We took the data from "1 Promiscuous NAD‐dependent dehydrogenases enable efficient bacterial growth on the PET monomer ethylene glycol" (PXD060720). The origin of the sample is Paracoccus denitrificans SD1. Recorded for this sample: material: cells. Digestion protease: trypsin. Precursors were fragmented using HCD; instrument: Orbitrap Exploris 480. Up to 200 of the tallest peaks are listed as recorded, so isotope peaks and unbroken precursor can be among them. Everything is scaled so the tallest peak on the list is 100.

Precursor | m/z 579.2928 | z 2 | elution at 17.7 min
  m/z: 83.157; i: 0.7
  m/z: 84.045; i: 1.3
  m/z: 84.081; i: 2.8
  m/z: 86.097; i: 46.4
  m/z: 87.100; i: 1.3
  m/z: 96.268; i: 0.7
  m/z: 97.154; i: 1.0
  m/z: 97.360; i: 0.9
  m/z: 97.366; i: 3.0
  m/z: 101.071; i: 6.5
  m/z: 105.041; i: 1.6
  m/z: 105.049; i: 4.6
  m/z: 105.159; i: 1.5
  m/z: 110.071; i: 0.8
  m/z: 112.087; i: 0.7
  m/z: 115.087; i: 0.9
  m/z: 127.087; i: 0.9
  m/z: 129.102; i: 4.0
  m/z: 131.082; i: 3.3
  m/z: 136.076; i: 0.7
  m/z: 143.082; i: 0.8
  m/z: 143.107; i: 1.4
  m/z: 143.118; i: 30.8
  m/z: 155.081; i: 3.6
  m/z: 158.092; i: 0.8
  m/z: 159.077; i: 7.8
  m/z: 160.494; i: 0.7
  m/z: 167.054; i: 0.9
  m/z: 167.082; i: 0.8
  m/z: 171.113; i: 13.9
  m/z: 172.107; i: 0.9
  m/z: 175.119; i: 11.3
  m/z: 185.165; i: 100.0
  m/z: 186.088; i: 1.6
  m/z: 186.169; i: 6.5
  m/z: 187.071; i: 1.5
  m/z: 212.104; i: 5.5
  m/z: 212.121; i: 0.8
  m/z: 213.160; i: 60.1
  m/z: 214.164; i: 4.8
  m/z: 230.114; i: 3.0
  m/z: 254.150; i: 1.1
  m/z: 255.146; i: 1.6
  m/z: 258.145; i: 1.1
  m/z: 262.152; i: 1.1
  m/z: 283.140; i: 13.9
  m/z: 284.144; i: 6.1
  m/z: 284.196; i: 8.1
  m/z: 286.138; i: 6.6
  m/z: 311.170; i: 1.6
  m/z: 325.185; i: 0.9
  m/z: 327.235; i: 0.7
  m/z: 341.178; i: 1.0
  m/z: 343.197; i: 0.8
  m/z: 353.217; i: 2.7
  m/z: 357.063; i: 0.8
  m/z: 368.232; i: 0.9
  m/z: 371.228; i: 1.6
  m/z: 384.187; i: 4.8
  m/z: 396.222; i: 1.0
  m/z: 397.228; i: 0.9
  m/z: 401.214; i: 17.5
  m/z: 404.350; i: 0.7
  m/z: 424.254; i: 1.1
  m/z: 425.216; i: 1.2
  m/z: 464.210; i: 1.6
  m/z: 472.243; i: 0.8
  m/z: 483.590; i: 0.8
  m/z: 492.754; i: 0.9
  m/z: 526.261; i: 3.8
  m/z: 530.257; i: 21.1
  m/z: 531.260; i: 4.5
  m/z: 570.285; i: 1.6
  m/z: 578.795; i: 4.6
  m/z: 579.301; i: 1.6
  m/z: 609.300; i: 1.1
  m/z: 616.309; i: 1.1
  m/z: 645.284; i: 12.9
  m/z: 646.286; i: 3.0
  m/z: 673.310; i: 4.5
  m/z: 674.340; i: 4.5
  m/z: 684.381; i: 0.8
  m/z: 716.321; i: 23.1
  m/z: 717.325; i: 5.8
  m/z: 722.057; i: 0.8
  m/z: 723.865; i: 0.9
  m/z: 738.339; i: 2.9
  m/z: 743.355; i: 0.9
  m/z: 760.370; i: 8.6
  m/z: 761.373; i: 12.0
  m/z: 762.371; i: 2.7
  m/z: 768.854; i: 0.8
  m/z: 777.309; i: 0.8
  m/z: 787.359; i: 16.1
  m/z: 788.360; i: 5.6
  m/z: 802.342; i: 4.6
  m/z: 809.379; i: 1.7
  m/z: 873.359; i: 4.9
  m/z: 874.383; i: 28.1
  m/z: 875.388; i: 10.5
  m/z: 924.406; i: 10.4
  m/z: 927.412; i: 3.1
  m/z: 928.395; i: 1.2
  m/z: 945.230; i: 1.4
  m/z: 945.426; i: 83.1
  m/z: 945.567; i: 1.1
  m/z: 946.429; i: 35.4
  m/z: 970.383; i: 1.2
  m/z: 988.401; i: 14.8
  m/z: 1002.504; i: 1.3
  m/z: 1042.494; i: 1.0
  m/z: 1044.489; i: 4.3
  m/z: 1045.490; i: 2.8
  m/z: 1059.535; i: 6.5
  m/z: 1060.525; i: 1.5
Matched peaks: y1 +R (175.119); y3 +PE (401.214); y4 +E (530.257); y5 +D (645.284); y6 +A (716.321); y7 +A (787.359); y8 +S (874.383); y9 +A (945.426); y10 +V (1044.489); b2 +LV (213.160); b3 +A (284.196); b4 +S (371.228); y1-NH3 (158.092); y3-NH3 (384.187); y9-H2O (927.412); y9-NH3 (928.395); y9-H2O^2 (464.210); b4-H2O (353.217); b5-H2O (424.254); a2 (185.165); precursor-H2O^2 (570.285); internal-AA-CO (115.087); internal-AS-CO (131.082); internal-AA (143.082); internal-AS (159.077); internal-AD (187.071); internal-ASA-H2O (212.104); internal-ASA (230.114); internal-VAS (258.145); imm. E-H2O (84.045); imm. L/I (86.097); imm. R-NH3 (112.087); imm. L/I 13C (87.100); a2 13C (186.169); b2 13C (214.164); y4 13C (531.260); y5 13C (646.286); y6 13C (717.325); y7 13C (788.360); y8 13C (875.388); y9 13C (946.429); y10 13C (1045.490)
Leading candidate: LVASAADEPER [99%]
Mods: none
Formula: C48H80N14O19
Calculated monoisotopic mass: 1156.5724 Da
Intensity explained: 71%
Backbone bonds with an ion: 9 of 10
Source protein: AFG1-family ATPase (Pden_1989, A1B3I7)
Location: 327-337
Precursor neutral mass: 1156.571 Da
Residues whose order the peaks leave open: P9-E10
Another precursor seems to contribute: AVDAEM[Oxidation]TYSR (2+), giving b2 (171.113); y2 (262.152); b3 (286.138); y3 (425.216); y4 (526.261); y6 (802.342); y8 (988.401)